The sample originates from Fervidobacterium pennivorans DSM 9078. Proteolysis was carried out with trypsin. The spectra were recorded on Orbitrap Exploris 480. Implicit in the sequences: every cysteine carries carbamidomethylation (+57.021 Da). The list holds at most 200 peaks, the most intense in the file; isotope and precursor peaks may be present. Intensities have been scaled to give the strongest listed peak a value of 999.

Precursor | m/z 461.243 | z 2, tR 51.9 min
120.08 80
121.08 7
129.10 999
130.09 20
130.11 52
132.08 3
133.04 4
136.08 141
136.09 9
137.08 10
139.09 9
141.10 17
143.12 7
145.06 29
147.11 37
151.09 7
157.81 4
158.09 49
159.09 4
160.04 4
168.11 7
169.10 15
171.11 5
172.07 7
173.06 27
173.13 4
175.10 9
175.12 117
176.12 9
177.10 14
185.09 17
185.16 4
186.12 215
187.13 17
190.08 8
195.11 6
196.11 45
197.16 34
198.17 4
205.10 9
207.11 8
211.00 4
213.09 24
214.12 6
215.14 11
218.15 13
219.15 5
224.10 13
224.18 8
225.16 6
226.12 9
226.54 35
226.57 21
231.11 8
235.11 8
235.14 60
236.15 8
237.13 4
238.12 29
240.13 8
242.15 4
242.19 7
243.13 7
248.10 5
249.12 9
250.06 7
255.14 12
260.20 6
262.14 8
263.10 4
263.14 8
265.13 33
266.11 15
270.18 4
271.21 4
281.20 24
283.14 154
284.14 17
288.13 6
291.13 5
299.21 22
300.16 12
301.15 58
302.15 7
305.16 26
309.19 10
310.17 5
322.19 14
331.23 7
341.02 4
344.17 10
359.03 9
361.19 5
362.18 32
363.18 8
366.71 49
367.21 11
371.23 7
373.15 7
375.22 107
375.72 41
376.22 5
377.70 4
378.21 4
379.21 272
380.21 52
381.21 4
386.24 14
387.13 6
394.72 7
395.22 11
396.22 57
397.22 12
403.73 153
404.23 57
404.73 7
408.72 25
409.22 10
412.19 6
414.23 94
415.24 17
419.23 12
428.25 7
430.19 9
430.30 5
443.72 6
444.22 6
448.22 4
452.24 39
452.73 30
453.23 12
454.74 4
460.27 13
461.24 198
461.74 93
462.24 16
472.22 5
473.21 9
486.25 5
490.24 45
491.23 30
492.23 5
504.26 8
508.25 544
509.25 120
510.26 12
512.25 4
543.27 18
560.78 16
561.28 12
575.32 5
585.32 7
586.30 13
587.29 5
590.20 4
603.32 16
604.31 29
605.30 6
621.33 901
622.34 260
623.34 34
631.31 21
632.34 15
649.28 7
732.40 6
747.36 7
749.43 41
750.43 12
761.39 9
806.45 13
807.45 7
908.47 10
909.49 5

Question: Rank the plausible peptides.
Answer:
1. DGKLEGFR (prob. 99%)

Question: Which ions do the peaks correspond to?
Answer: imm(F) at 120.08; imm(F) iso1 at 121.08; a2 at 145.06; y1-17 at 158.09; y1-17 iso1 at 159.09; b2 at 173.06; y1 at 175.12; y1 iso1 at 176.12; internal GF-28 at 177.10; internal GK at 186.12; internal GK iso1 at 187.13; internal GF at 205.10; internal LE-28 at 215.14; internal KL at 242.19; internal LE at 243.13; b5-18^2+ at 263.14; b3-18 at 283.14; b3-18 iso1 at 284.14; internal GKL at 299.21; internal LEG at 300.16; b3 at 301.15; b3 iso1 at 302.15; y2-17 at 305.16; y2 at 322.19; y3-17 at 362.18; y3-17 iso1 at 363.18; y6-17^2+ at 366.71; y6-17^2+ iso1 at 367.21; internal KLE at 371.23; y6^2+ at 375.22; y6^2+ iso1 at 375.72; y6^2+ iso2 at 376.22; y3 at 379.21; y3 iso1 at 380.21; y3 iso2 at 381.21; a4 at 386.24; y7-18^2+ at 394.72; y7-17^2+ at 395.22; b4-18 at 396.22; y7^2+ at 403.73; y7^2+ iso1 at 404.23; y7^2+ iso2 at 404.73; b4 at 414.23; b4 iso1 at 415.24; internal GKLE at 428.25; parent-18^2+ at 452.24; parent-17^2+ at 452.73; parent^2+ at 461.24; parent^2+ iso1 at 461.74; parent^2+ iso2 at 462.24; y4-18 at 490.24; y4-17 at 491.23; y4-17 iso1 at 492.23; y4 at 508.25; y4 iso1 at 509.25; y4 iso2 at 510.26; b5 at 543.27; y5-18 at 603.32; y5-17 at 604.31; y5 at 621.33; y5 iso1 at 622.34; y5 iso2 at 623.34; y6-17 at 732.40; b7 at 747.36; y6 at 749.43; y7 at 806.45

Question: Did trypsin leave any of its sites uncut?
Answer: The enzyme failed to cut after K3, giving a count of 1.